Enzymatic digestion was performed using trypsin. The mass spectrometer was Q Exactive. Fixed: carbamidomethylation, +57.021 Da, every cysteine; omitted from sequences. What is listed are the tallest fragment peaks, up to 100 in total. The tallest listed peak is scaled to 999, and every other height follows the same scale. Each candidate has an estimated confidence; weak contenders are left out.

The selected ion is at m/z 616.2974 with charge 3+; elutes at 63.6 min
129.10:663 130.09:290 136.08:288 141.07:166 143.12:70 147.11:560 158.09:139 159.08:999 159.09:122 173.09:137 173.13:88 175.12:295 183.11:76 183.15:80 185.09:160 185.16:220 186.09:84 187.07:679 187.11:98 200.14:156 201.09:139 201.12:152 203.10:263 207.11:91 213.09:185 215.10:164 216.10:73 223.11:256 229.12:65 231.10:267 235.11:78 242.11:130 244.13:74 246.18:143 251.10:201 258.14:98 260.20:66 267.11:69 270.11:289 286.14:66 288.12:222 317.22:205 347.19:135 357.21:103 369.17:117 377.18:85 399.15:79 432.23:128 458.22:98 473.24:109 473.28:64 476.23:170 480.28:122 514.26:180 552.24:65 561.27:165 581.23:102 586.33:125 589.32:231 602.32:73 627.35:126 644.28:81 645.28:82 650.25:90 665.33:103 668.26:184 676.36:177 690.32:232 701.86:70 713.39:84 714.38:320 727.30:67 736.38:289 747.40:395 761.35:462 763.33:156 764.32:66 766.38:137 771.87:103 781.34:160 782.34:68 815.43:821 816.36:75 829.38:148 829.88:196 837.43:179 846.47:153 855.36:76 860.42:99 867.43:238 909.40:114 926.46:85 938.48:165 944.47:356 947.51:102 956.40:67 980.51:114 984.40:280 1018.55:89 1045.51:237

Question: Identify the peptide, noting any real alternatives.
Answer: NAEHESLQTTFIEAEK
Confidence in the match: 0.99

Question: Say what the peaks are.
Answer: 129.10 [y1-H2O]; 147.11 [y1]; 130.09 [y1-NH3]; 736.38 [y6]; 589.32 [y5]; 668.26 [b6]; 837.43 [y7]; 476.23 [y4]; 938.48 [y8]; 781.34 [b7]; 763.33 [b7-H2O]; 158.09 [a2]; 347.19 [y3]; 909.40 [b8]; 581.23 [b5]; 258.14 [y2-H2O]; 458.22 [y4-H2O]; 650.25 [b6-H2O]; 186.09 [b2]; 764.32 [b7-NH3]

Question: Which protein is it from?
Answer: Huntingtin-interacting protein 1-related protein (HIP1R, A0A671UVC0), residues 425 to 440.

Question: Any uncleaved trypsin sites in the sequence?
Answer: Zero.

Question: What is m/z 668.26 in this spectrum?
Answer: The peak at m/z 668.26 belongs to b6, i.e. the first 6 residues (NAEHES), charge 1+.

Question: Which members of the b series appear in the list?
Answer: b2, b5, b6, b7 and b8.